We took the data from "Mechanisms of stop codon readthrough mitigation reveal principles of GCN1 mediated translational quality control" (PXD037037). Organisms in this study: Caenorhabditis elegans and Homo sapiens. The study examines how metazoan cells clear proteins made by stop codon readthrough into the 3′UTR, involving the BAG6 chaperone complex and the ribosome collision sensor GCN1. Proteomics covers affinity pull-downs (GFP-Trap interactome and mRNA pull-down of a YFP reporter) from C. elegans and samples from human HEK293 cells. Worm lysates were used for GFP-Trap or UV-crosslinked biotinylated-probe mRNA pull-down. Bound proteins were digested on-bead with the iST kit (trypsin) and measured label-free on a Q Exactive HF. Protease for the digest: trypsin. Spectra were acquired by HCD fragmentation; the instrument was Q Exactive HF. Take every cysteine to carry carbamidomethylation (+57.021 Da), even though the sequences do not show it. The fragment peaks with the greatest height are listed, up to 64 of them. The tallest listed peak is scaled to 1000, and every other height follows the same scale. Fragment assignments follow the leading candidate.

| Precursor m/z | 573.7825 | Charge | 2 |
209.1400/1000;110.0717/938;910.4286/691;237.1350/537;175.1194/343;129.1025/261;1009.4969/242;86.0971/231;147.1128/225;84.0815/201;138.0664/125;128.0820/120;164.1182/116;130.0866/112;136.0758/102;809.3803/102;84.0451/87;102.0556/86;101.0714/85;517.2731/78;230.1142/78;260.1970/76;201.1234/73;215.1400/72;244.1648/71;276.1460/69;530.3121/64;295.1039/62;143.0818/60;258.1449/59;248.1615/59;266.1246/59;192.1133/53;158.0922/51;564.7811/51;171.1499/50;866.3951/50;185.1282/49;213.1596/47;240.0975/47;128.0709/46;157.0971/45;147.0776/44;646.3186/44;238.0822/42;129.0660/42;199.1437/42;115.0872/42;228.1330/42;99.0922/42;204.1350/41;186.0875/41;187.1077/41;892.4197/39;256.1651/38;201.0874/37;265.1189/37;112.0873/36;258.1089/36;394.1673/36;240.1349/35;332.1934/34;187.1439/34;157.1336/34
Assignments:
| m/z | ion |
|---|---|
| 175.1194 | y1 +R |
| 517.2731 | y4 +NVE |
| 646.3186 | y5 +E |
| 809.3803 | y6 +Y |
| 910.4286 | y7 +T |
| 1009.4969 | y8 +V |
| 237.1350 | b2 +HV |
| 158.0922 | y1-NH3 |
| 892.4197 | y7-H2O |
| 209.1400 | a2 |
| 564.7811 | precursor-H2O^2 |
| 201.1234 | internal VT |
| 265.1189 | internal TY |
| 84.0451 | imm E-H2O |
| 102.0556 | imm E |
| 110.0717 | imm H |
| 112.0873 | imm R-NH3 |
| 136.0758 | imm Y |
Assignment: HVTYENVER (secure)
Mods: none; Molecular formula: C49H75N15O17; Error: +3.4 ppm; Intensity explained: 58%; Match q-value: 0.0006; Observed mass: 1145.550 Da; Order taken from the database: N6-E8